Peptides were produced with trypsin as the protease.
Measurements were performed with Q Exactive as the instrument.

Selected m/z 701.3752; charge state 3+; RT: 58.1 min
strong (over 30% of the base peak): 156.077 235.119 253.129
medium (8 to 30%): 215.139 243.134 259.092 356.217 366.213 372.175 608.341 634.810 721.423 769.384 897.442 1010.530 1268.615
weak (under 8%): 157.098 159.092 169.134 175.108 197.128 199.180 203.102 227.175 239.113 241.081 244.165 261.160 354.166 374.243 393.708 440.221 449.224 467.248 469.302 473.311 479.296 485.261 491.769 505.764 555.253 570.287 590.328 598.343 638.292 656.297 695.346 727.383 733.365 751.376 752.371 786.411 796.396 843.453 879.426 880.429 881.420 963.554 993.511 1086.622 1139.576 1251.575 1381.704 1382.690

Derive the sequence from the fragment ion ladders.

At charge 3+, a precursor m/z of 701.3752 gives a neutral mass of 2101.104 Da.

Start at 19.018 (water plus a proton) and follow the y series from the C-terminus:
y1 156.077: +137.059 = H
y2 253.129: +97.052 = P
y3 366.213: +113.084 = L/I
y4 479.296: +113.083 = L/I
y5 608.341: +129.045 = E
y6 721.423: +113.082 = L/I
y8 963.554: +242.131 = a gap that could be E + L/I, or K + N
Going from the last y ion to the whole peptide (MH+): 1138.56 = a gap, not read here

The b-ion series, read from the N-terminus, with a start of 1.007 (one proton):
b2 203.102: +202.095 = a gap that could be A + M, or C + V, or T + T
b 555.253: +352.151 = a gap, not read here
b 656.297: +101.044 = T
b 769.384: +113.087 = L/I
b 897.442: +128.058 = Q
b 1010.530: +113.088 = L/I
b 1139.576: +129.046 = E
b 1268.615: +129.039 = E
b 1381.704: +113.089 = L/I

The steps fix [202.095][352.151]TLQLEELLELLPH, where a mass stands for residues that they leave open. Leu and Ile weigh the same, so both are written L.

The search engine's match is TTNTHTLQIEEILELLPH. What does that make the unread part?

- TT: calculated 202.095, observed 202.095
- NTH: calculated 352.150, observed 352.151
The peptide's calculated mass is 2101.106 Da.

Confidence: confident, 99%
Ion assignments:
* 253.13 = y(2)
* 235.12 = y(2)-H2O
* 156.08 = y(1)
* 897.44 = b(8)
* 243.13 = internal IE
* 1268.62 = b(11)
* 608.34 = y(5)
* 215.14 = internal TL
* 356.22 = internal EIL
* 366.21 = y(3)
* 721.42 = y(6)
* 769.38 = b(7)
* 1010.53 = b(9)
* 259.09 = internal EE
* 372.18 = internal IEE
* 634.81 = b(11) 2+
* 479.30 = y(4)
* 751.38 = b(7)-H2O
* 656.30 = b(6)
* 1139.58 = b(10)
* 449.22 = b(8) 2+
* 555.25 = b(5)
* 227.18 = internal IL
* 879.43 = b(8)-H2O
* 199.18 = internal IL-CO
* 570.29 = b(10) 2+
* 203.10 = b(2)
* 241.08 = internal EE-H2O
* 197.13 = internal TL-H2O
* 590.33 = y(5)-H2O
* 505.76 = b(9) 2+
* 638.29 = b(6)-H2O
* 440.22 = b(8)-H2O 2+
* 1381.70 = b(12)
* 469.30 = internal ILEL
* 175.11 = a(2)
* 485.26 = internal IEEI
* 354.17 = internal IEE-H2O
* 993.51 = b(9)-NH3
* 963.55 = y(8)
* 1251.58 = b(11)-NH3
* 239.11 = internal TH